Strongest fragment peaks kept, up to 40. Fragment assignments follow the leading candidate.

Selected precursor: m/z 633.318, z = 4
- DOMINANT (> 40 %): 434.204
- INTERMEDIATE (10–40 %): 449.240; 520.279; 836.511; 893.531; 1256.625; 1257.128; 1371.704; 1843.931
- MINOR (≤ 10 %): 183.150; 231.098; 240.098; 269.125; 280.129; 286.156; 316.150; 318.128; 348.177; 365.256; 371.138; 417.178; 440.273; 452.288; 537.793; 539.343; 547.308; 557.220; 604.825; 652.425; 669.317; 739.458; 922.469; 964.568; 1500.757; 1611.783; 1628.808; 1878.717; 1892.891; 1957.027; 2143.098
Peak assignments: 440.27 (y3+), 539.34 (y4+), 652.43 (y5+), 739.46 (y6+), 836.51 (y7+), 893.53 (y8+), 964.57 (y9+), 547.31 (y10++), 604.83 (y11++), 1371.70 (y12+), 1500.76 (y13+), 1628.81 (y14+), 1843.93 (y16+), 922.47 (y16++), 1957.03 (y17+), 2143.10 (y18+), 1611.78 (y14-NH3+), 240.10 (b2-NH3+), 371.14 (b3-NH3+), 557.22 (b4-NH3+), 669.32 (b5-H2O+), 318.13 (int. MW)
Sequence: QQMWISKQEYDEAGPSIVHRK
Certainty: high
Not ruled out: none
Elemental formula: C111H172N32O34S
Calculated mass: 2529.2434 Da
Intensity explained: 42%
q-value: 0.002
Precursor neutral mass: 2529.243 Da
Residues the ladder does not order: Q1-M3, S6-K7, H19-K21

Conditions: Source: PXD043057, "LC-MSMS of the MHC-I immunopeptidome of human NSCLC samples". The sample analysed here came from Homo sapiens. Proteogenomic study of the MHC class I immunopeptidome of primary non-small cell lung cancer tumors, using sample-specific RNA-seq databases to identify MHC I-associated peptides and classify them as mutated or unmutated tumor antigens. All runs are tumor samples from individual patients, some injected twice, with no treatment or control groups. The sample: material: lung tumor tissue; clinical group: non-small cell lung carcinoma; extract: MHC class I immunoprecipitation (W6/32), eluted peptides. Proteolytic digestion was not part of the sample preparation. Source instrument: orbitrap.